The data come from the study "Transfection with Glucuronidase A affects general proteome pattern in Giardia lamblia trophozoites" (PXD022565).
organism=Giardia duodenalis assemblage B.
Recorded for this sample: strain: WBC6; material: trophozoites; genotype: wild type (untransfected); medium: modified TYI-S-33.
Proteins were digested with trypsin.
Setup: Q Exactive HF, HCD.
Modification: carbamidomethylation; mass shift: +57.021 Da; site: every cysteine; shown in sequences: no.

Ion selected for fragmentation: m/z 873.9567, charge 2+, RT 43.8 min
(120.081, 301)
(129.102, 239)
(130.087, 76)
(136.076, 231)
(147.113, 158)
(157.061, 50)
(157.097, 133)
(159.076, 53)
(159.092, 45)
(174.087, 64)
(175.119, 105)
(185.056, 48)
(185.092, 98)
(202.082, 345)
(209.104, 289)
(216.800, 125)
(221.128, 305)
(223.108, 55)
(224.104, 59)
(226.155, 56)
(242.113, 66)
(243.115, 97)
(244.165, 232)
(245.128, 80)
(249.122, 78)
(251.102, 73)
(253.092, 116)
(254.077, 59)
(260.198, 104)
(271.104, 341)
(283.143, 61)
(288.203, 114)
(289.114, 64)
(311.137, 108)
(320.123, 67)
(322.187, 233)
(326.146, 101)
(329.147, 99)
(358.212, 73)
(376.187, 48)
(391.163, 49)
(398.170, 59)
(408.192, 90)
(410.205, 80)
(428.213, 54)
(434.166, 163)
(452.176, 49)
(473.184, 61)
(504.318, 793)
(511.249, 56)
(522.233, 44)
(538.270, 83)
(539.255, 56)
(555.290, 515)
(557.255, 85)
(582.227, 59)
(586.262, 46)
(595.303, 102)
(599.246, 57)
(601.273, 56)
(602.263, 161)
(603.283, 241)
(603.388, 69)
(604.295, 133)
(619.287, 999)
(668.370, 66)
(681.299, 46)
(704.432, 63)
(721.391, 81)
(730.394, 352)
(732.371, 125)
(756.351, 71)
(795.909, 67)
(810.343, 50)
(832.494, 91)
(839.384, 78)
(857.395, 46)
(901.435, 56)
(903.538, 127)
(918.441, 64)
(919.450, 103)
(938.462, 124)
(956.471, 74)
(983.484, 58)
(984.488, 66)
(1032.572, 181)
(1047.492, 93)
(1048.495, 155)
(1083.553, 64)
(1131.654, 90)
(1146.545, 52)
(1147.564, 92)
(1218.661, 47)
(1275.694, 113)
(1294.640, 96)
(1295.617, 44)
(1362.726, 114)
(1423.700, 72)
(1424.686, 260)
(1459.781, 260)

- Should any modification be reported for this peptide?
  Modifications to report: none.

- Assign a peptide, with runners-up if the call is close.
  GVMPSGSVEAQTVPFLK - near certain

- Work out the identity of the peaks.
  120.08 imm F, 129.10 a2, 130.09 y1-NH3, 147.11 y1, 157.10 b2, 224.10 int PSG-H2O, 242.11 int PSG, 260.20 y2, 311.14 int EAQ-H2O, 329.15 int EAQ, 358.21 int PFL, 428.21 int VEAQ, 504.32 y4, 557.26 int PSGSVE, 603.39 y5, 704.43 y6, 721.39 y14-H2O++, 730.39 y14++, 795.91 y15++, 832.49 y7, 903.54 y8, 1032.57 y9, 1275.69 y12, 1362.73 y13, 1459.78 y14
Likely interfering peptide: NSSYFVEWIPNNM[+15.9949]K, charge 2, m/z 872.90; its peaks: 202.08 b2, 289.11 b3, 408.19 y3, 452.18 b4, 522.23 y4, 599.25 b5, 619.29 y5, 732.37 y6, 1047.49 y8